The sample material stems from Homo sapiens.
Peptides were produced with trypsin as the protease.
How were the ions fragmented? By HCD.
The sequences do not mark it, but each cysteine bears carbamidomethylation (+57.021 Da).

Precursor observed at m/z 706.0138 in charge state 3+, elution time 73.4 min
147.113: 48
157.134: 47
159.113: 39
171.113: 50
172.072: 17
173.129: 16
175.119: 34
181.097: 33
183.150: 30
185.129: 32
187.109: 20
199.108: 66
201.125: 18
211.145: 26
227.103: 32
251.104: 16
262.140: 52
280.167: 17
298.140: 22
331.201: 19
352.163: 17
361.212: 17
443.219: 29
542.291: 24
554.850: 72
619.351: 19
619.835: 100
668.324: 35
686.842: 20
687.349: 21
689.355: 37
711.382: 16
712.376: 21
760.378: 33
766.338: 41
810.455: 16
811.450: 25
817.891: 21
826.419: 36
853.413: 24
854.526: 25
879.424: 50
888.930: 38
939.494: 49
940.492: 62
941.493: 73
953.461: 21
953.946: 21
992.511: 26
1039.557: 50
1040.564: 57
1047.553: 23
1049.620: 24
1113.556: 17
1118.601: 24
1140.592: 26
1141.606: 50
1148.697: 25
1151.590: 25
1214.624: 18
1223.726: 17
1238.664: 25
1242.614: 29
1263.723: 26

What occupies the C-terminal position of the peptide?
R, that is, arginine.

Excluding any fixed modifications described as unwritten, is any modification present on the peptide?
None.

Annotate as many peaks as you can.
y(1) +R = 175.119, y(3) +HM = 443.219, y(4) +V = 542.291, y(5) +F = 689.355, y(6) +H = 826.419, y(7) +L = 939.494, y(9) +SS = 1113.556, y(10) +T = 1214.624, y(12)^2 +GT = 686.842, y(13)^2 +F = 760.378, y(14)^2 +D = 817.891, y(15)^2 +A = 853.413, y(16)^2 +A = 888.930, y(17)^2 +E = 953.461, y(18)^3 +P = 668.324, b(2) +LP = 211.145, a(2) = 183.150, internal PEA = 298.140, y(12)^2 13C = 687.349

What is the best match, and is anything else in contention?
LPEAADFGTTSSLHFVHMR, probability 99%